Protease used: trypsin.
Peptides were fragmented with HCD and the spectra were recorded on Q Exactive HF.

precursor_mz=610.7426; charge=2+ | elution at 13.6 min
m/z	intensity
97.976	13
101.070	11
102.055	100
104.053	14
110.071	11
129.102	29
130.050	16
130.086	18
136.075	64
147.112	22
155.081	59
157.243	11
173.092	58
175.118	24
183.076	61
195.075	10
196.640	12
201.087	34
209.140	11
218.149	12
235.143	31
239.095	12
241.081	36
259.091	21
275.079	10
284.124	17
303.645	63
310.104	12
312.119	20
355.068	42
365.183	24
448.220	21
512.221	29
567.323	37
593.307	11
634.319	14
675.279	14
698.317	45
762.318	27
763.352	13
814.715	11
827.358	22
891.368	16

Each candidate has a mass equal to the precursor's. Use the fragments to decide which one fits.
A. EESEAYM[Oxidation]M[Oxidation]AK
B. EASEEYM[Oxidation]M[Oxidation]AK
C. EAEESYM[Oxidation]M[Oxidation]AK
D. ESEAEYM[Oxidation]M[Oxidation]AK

EAEESYM[Oxidation]M[Oxidation]AK (C).

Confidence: 0.99
Fragment annotation: 102.055 a1+, 136.075 immonium Y, 183.076 b2-H2O+, 173.092 a2+, 698.317 y6-CH4SO+, 241.081 int(EE-H2O), 201.087 b2+, 512.221 y4+, 129.102 y1-H2O+, 762.318 y6+, 365.183 y3+, 827.358 y7-CH4SO+, 147.112 y1+, 259.091 int(EE), 448.220 y4-CH4SO+, 312.119 b3-H2O+, 130.086 y1-NH3+, 891.368 y7+, 104.053 immonium M, 675.279 y5+, 218.149 y2+